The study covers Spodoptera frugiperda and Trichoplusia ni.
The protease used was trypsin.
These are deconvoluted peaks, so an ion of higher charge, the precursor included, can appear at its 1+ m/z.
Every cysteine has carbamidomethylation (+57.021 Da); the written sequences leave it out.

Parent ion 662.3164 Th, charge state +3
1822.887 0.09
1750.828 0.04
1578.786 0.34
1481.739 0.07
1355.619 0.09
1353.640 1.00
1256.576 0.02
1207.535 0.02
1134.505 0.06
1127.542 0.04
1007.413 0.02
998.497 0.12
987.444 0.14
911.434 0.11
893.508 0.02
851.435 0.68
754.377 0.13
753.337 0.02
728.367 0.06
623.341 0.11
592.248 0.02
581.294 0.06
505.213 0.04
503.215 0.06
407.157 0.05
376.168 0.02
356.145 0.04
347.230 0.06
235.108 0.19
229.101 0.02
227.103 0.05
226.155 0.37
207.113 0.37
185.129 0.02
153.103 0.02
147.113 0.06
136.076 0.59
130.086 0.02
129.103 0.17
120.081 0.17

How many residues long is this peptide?
Residues: 17.

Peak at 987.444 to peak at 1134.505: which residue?
The interval measures 147.061 and matches phenylalanine (F), residue mass 147.068.

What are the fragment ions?
y1	147.113
y3	347.230
y5	623.341
y6	754.377
y7	851.435
y8	998.497
y9	1127.542
y10	1256.576
y11	1353.640
y12	1481.739
y13	1578.786
y15	1750.828
y16 2+	911.434
b2	235.108
b4	407.157
b9	987.444
b10	1134.505
y1-H2O	129.103
y1-NH3	130.086
a2	207.113
PK internal	226.155
PE internal	227.103
PM internal	229.101
PEE internal	356.145
FPM internal	376.168
PEEF internal	503.215
EFPM internal	505.213
PKPEE internal	581.294
immonium F	120.081
immonium Y	136.076

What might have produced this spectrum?
1. YAGDPKPEEFPMFESLK | 99%

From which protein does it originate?
Phosphoglycerate mutase (LOC113503204, A0A7E5WJC3, Trichoplusia ni), residues 143 to 159.